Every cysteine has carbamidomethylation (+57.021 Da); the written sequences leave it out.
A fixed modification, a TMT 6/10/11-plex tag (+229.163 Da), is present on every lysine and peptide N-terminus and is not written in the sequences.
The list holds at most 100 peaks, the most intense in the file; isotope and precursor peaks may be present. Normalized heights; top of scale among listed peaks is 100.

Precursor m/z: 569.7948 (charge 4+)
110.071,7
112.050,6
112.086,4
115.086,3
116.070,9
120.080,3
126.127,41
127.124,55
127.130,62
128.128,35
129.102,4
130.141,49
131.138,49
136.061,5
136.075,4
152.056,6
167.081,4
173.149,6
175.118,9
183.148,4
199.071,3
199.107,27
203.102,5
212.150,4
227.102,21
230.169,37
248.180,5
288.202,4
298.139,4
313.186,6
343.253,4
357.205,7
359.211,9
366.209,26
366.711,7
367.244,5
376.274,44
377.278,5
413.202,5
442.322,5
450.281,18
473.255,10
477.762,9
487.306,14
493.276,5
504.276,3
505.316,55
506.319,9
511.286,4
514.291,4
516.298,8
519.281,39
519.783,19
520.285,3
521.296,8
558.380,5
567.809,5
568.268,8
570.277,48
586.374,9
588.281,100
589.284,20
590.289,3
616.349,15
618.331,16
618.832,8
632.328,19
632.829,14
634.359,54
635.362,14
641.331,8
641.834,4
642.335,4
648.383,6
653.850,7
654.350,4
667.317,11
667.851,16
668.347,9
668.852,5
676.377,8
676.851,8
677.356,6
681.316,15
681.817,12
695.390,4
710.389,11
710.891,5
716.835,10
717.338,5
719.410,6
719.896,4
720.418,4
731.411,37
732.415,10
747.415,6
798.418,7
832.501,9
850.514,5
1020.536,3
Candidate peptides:
#1 ENDPLRT(ph)PEALPEEK [high]
Mods: phosphorylation on T7; Formula: C90[13C]8H161N22[15N]2O35P; Theoretical neutral mass: 2275.1503 Da; Error: -0.1 ppm; Bond coverage: 11 of 14; Residues the ladder does not order: P4-L5, T7-E9
Annotation: 588.281 is b3; 127.130 is reporter ion; 127.124 is reporter ion; 505.316 is y2; 634.359 is y3; 131.138 is reporter ion; 130.141 is reporter ion; 376.274 is y1; 126.127 is reporter ion; 519.281 is b7-H3PO4(2+); 731.411 is y4; 230.169 is cleaved tag; 128.128 is reporter ion; 199.107 is PE-CO internal; 366.209 is y4(2+); 227.102 is PE internal; 589.284 is b3+i; 519.783 is b7-H3PO4(2+)+i; 632.328 is b9-H3PO4(2+); 667.851 is b10-H3PO4(2+); 616.349 is y3-H2O; 681.316 is b9(2+); 487.306 is y2-H2O; 635.362 is y3+i; 632.829 is b9-H3PO4(2+)+i; 681.817 is b9(2+)+i; 667.317 is b4-H2O; 732.415 is y4+i; 473.255 is b2; 716.835 is b10(2+); 506.319 is y2+i; 477.762 is b6(2+); 668.347 is b10-H3PO4(2+)+i; 359.211 is b1; 798.418 is b5; 366.711 is y4(2+)+i; 357.205 is y4-H2O(2+); 377.278 is y1+i; 717.338 is b10(2+)+i; 567.809 is b8-H3PO4(2+); 668.852 is b10-H3PO4(2+)+2i; 367.244 is PLR internal; 298.139 is PEA internal; 112.086 is imm. R-NH3; 520.285 is b7-H3PO4(2+)+2i; 590.289 is b3+2i

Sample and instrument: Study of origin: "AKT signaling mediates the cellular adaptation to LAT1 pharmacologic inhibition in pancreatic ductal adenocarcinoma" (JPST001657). The biological material was derived from Homo sapiens. Digest: trypsin. MS used: Q Exactive.